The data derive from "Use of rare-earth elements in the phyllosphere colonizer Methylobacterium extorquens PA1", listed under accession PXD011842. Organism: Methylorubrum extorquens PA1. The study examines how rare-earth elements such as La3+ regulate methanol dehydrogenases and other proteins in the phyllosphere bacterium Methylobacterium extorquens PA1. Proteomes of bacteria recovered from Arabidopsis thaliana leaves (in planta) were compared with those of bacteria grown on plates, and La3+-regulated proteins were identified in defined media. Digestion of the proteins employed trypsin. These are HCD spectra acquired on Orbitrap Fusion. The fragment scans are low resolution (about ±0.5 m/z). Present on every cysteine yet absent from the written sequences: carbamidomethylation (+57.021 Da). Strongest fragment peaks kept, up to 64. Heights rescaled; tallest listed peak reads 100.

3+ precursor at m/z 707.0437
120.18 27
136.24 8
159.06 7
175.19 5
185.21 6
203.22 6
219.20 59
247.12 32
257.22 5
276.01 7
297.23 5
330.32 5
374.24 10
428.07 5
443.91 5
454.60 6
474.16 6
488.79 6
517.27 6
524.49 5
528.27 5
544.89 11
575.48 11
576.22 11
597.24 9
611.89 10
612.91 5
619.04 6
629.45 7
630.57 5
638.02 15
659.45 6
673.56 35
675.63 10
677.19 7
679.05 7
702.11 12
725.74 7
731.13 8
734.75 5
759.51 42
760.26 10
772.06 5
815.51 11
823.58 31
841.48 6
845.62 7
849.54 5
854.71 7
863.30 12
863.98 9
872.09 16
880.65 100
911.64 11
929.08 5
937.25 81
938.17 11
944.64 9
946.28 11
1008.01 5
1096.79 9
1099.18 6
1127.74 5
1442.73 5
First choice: FVLNQGDAWTLMLEGLRR - 0.99
Elemental formula: C95H151N27O26S
Calculated mass: 2118.1044 Da
Precursor error: +2.3 ppm
Bonds covered: 9 of 17
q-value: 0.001
From protein: Maltokinase (treS, A0A1S1P8L9)
Order not shown by the fragments: F1-V2, T10-R17
Marked peaks: [(120.18, "F immonium"), (159.06, "W immonium"), (175.19, "y1"), (219.20, "a2"), (247.12, "b2"), (474.16, "b4"), (544.89, "y9^2+"), (638.02, "y10^2+"), (659.45, "b6"), (673.56, "y11^2+"), (731.13, "y12^2+"), (759.51, "y13^2+"), (823.58, "y14^2+"), (880.65, "y15^2+"), (937.25, "y16^2+"), (1442.73, "y12-H2O")]